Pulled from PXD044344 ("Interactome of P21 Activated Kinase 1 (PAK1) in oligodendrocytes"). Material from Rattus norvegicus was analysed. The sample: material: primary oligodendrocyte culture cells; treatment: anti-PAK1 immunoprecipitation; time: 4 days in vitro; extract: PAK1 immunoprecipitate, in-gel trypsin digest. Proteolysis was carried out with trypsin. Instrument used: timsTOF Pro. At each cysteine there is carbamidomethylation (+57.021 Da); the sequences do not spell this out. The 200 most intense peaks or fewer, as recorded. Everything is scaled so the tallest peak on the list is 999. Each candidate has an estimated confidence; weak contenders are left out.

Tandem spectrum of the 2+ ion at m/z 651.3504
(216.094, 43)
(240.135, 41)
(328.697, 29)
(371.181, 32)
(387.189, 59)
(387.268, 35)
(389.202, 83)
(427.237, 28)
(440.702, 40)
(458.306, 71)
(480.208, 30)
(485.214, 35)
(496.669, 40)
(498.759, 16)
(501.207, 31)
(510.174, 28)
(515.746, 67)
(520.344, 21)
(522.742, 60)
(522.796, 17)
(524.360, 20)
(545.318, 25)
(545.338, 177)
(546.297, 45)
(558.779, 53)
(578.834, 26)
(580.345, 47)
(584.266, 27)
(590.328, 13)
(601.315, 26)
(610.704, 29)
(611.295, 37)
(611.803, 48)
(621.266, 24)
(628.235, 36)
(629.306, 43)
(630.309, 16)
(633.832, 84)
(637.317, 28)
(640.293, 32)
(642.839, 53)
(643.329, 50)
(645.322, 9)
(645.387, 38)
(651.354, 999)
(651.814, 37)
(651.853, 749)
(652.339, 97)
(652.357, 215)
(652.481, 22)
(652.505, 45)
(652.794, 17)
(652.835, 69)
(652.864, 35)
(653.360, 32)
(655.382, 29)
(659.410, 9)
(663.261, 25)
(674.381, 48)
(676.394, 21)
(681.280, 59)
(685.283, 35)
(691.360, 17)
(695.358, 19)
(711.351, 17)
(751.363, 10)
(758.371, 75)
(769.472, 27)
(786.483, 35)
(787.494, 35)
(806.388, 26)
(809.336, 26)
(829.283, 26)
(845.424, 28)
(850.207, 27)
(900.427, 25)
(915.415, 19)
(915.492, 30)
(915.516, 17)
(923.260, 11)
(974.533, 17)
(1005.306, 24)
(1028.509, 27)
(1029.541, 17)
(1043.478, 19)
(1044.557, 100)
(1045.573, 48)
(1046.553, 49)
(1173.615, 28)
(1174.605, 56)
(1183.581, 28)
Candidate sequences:
  KEEELQSALVR (99%)
Theoretical neutral mass: 1300.6987 Da
Share of listed intensity explained: 54%
Bond coverage: 9 of 10
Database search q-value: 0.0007
Protein match: Myosin heavy chain 14 (Myh14, A0A8I6A9A3)
Protein positions: 1150-1160
Organism: Rattus norvegicus
Precursor neutral mass: 1300.686 Da
Ions assigned: 240.135 -> b(2)-H2O | 387.189 -> b(3) | 387.268 -> y(3) | 458.306 -> y(4) | 522.796 -> y(9)++ | 545.338 -> y(5) | 601.315 -> a(5) | 611.295 -> b(5)-H2O | 629.306 -> b(5) | 630.309 -> b(5) iso1 | 642.839 -> p-NH3++ | 651.354 -> p++ | 651.853 -> p++ iso1 | 652.357 -> p++ iso2 | 655.382 -> y(6)-H2O | 786.483 -> y(7) | 787.494 -> y(7) iso1 | 915.516 -> y(8) | 1028.509 -> b(9) | 1044.557 -> y(9) | 1173.615 -> y(10)